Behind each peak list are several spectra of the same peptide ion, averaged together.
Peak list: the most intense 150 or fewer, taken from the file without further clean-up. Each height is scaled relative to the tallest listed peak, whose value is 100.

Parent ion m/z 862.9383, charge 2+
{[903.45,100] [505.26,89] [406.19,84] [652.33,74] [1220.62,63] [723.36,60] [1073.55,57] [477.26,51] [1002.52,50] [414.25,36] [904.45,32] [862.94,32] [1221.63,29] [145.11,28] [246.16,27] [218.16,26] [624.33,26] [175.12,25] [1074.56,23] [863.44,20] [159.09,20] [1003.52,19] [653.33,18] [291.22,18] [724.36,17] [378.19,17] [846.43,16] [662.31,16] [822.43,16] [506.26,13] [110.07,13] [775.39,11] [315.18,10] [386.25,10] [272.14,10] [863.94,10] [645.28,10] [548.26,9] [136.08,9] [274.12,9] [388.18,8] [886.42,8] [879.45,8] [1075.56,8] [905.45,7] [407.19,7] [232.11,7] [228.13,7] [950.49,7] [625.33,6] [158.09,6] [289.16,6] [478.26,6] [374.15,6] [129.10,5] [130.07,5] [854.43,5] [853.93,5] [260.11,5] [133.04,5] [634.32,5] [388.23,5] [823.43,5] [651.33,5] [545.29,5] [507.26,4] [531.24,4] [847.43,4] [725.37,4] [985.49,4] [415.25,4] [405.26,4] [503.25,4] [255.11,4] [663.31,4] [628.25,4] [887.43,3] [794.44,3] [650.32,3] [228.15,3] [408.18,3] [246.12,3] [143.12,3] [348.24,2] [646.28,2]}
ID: [+144.1021]-TC[+57.0215]VFAVGALNC[+57.0215]VNR [0.99]
Matched intensity: 87%
Bonds covered: 13 of 13
Annotated peaks: 133.04 is C(cam) immonium, 145.11 is tag ion, 158.09 is y1-NH3, 175.12 is y1, 218.16 is a1, 228.13 is internal LN, 232.11 is internal C[+57.0215]V-CO, 246.16 is b1, 260.11 is internal C[+57.0215]V, 272.14 is y2-NH3, 289.16 is y2, 374.15 is internal NC[+57.0215]V, 378.19 is a2, 388.18 is b2-H2O, 388.23 is y3, 406.19 is b2, 407.19 is b2 13C, 477.26 is a3, 478.26 is a3 13C, 505.26 is b3, 506.26 is b3 13C, 507.26 is b3 13C2, 531.24 is y4-NH3, 548.26 is y4, 624.33 is a4, 625.33 is a4 13C, 634.32 is b4-H2O, 645.28 is y5-NH3, 646.28 is y5-NH3 13C, 652.33 is b4, 653.33 is b4 13C, 662.31 is y5, 663.31 is y5 13C, 723.36 is b5, 724.36 is b5 13C, 725.37 is b5 13C2, 775.39 is y6, 794.44 is a6, 822.43 is b6, 823.43 is b6 13C, 846.43 is y7, 847.43 is y7 13C, 853.93 is precursor-H2O 2+, 854.43 is precursor-H2O 2+ 13C, 862.94 is precursor 2+, 863.44 is precursor 2+ 13C, 863.94 is precursor 2+ 13C2, 879.45 is b7, 886.42 is y8-NH3, 887.43 is y8-NH3 13C, 903.45 is y8, 904.45 is y8 13C, 905.45 is y8 13C2, 950.49 is b8, 985.49 is y9-NH3, 1002.52 is y9, 1003.52 is y9 13C, 1073.55 is y10, 1074.56 is y10 13C, 1075.56 is y10 13C2, 1220.62 is y11, 1221.63 is y11 13C

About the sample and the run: The sample originates from Plasmodium falciparum. Tandem mass spectra were obtained by HCD.